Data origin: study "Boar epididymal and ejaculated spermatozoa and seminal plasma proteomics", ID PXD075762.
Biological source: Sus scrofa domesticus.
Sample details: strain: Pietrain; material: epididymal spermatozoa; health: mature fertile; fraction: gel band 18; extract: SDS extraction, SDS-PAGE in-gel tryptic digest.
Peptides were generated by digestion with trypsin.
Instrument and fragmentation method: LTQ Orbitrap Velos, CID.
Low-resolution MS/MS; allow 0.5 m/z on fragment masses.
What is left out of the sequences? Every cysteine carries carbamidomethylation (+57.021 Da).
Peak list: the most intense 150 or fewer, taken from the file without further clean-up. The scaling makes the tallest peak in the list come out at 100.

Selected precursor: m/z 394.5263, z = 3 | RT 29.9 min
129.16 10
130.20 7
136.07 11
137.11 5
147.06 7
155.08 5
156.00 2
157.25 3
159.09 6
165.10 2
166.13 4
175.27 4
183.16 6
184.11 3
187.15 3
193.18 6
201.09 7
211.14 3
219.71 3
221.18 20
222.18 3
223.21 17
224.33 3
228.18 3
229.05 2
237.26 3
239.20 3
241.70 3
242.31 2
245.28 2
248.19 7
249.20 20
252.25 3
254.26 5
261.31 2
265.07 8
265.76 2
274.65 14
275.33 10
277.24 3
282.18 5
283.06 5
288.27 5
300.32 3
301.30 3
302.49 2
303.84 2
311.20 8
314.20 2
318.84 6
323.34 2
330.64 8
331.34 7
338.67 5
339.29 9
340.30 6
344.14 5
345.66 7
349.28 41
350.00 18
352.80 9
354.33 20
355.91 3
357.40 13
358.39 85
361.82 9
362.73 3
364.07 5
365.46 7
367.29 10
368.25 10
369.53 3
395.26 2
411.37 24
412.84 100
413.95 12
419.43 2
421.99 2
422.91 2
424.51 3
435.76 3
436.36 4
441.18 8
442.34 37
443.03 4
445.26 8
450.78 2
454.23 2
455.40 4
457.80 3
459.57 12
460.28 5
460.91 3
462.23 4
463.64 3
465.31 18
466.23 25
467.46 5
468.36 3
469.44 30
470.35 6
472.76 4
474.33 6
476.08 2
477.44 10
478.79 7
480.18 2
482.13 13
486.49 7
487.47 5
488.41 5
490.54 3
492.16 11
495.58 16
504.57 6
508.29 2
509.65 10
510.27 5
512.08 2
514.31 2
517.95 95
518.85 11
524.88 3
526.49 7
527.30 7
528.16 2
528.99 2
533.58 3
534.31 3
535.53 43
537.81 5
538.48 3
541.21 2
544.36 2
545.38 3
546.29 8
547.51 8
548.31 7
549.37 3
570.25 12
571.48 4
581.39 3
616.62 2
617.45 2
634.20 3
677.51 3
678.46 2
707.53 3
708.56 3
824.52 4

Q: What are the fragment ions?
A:
412.84: y_6++
517.95: y_8++
358.39: b_3
469.44: y_7++
411.37: y_3
274.65: y_4++
136.07: immonium Y
129.16: y_1-H2O
339.29: y_5++
248.19: y_2

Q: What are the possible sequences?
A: M[Oxidation]PLFEHYTK
How sure: 99%

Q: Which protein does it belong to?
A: Cytosol aminopeptidase (LAP3, P28839), residues 432 to 440; it is shared, with other genes numbering 4.

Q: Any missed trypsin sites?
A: Count: 0.

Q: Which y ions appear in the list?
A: y2, y3, y4, y5, y6, y7 and y8.

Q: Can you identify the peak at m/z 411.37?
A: m/z 411.37 is labelled y_3, which refers to the last 3 residues (YTK), charge 1+.